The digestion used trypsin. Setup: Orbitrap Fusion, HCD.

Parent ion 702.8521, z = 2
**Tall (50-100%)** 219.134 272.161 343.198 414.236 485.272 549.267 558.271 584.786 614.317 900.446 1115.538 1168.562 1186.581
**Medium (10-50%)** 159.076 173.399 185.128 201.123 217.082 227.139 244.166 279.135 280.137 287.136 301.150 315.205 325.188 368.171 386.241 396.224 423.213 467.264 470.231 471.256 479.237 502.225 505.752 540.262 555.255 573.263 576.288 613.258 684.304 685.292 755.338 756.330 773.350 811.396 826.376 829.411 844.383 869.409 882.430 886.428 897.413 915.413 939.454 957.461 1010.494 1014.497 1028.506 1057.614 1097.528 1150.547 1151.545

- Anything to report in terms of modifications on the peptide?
  The answer is no.

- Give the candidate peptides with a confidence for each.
  1) SALAAAESQANTALS: 99%

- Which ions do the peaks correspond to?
  y2 (219.134); b2 (159.076); b3 (272.161); b4 (343.198); b5 (414.236); b6 (485.272); b7 (614.317); b9 (829.411); b10 (900.446); b11 (1014.497); b12 (1115.538); b13 (1186.581); y2-H2O (201.123); b4-H2O (325.188); b5-H2O (396.224); b6-H2O (467.264); b9-H2O (811.396); b10-H2O (882.430); b12-H2O (1097.528); b13-H2O (1168.562); a3 (244.166); a4 (315.205); a5 (386.241); AL internal (185.128); ES internal (217.082); SQA internal (287.136)

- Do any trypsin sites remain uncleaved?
  No, none.